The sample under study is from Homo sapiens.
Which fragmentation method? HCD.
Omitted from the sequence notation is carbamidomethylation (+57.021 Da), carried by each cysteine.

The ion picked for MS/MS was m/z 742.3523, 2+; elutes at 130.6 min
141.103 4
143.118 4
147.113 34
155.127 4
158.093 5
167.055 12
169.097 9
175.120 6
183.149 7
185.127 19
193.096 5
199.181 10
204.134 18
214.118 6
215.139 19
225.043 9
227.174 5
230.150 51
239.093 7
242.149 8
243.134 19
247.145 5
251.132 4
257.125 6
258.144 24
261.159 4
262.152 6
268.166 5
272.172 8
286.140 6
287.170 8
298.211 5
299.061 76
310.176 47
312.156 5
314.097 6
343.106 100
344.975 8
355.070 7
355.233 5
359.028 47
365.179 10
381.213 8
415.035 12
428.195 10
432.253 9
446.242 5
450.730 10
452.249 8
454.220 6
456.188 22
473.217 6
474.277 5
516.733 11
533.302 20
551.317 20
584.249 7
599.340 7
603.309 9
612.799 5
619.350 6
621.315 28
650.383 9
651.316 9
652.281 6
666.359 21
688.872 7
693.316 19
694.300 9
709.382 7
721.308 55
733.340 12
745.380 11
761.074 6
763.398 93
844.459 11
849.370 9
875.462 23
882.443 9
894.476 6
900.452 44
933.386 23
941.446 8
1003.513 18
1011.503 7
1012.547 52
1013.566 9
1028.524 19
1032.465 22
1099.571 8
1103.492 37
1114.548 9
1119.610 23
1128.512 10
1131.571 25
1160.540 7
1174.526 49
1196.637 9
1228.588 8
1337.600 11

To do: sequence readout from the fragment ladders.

The precursor at m/z 742.3523, charge 2+, has a neutral mass of 1482.690 Da.

Series: y; read from: C-terminus; start: water plus a proton (19.018):
y1 147.113: +128.095 = K
y2 310.176: +163.063 = Y
y3 381.213: +71.037 = A
y4 452.249: +71.036 = A
y5 551.317: +99.068 = V
y7 763.398: +212.081 = tentatively D + P, order unknown
y8 900.452: +137.054 = H
y9 1028.524: +128.072 = Q
How far from the last y ion to MH+? 455.17 = a gap of unknown composition

b fragments, read from the N-terminus, starting with one proton (1.007):
b ion 343.106: +342.099 = a gap of unknown composition
b ion 456.188: +113.082 = L/I
b ion 584.249: +128.061 = Q
b ion 721.308: +137.059 = H
b ion 933.386: +212.078 = tentatively D + P, order unknown
b ion 1032.465: +99.079 = V
b ion 1103.492: +71.027 = A
b ion 1174.526: +71.034 = A
b ion 1337.600: +163.074 = Y
What is left from the last b ion to MH+ less water: 128.09 = K

Sequence with mass gaps: [gap 342.099]LQH[gap 212.078]VAAYK. Each L may be isoleucine.

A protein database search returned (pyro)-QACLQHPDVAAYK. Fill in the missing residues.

The gap of 342.099 is (pyro)-QAC(cam), calculated 342.100.
The gap of 212.078 is PD, calculated 212.080.
The peptide's calculated mass is 1482.693 Da.

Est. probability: 99%
What each peak is: 147.113 [y1]; 310.176 [y2]; 381.213 [y3]; 452.249 [y4]; 551.317 [y5]; 763.398 [y7]; 900.452 [y8]; 450.730 [y8^2]; 1028.524 [y9]; 651.316 [y11^2]; 343.106 [b3]; 456.188 [b4]; 584.249 [b5]; 721.308 [b6]; 933.386 [b8]; 1032.465 [b9]; 516.733 [b9^2]; 1103.492 [b10]; 1174.526 [b11]; 1337.600 [b12]; 745.380 [y7-H2O]; 882.443 [y8-H2O]; 1011.503 [y9-NH3]; 428.195 [a4]; 693.316 [a6]; 733.340 [parent-H2O^2]; 242.149 [internal-LQ]; 286.140 [internal-DVA]; 312.156 [internal-PDV]; 473.217 [internal-ACLQ]